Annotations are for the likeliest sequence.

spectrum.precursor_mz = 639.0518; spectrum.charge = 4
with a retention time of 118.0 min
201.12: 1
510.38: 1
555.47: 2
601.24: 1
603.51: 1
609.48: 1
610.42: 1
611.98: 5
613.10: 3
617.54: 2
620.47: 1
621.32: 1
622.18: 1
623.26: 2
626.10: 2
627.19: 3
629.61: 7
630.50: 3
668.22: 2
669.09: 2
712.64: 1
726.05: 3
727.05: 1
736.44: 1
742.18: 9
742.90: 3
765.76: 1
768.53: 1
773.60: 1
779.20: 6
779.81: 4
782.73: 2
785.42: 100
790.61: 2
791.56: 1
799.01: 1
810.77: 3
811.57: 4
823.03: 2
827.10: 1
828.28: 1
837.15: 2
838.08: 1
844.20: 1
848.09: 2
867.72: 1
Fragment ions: 555.47 y10++; 611.98 y11++ +L; 726.05 y13++ +DL; 848.09 y15++ +DE; 742.18 y19+++; 785.42 y20+++ +E; 823.03 y21+++ +L
Putative IDs:
- SLEDREEDEDLLTSMTGELDKK, probability 0.99
Mods: none; Chemical formula: C104H173N27O45S; Theoretical neutral mass: 2552.1800 Da; Matched intensity: 62%; Bond coverage: 7 of 21; Observed mass: 2552.178 Da; Order taken from the database: D4-E7, D8-E9, D10-L11, T13-K22

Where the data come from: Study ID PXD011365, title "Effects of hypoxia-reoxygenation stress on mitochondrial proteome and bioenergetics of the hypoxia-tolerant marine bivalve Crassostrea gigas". The origin of the sample is Magallana gigas. Conditions of this sample: material: gill mitochondria; extract: phosphoprotein-enriched mitochondrial proteins. Protein cleavage by trypsin. Ions fragmented via CID. MS2 resolution: low (0.5 m/z tolerance).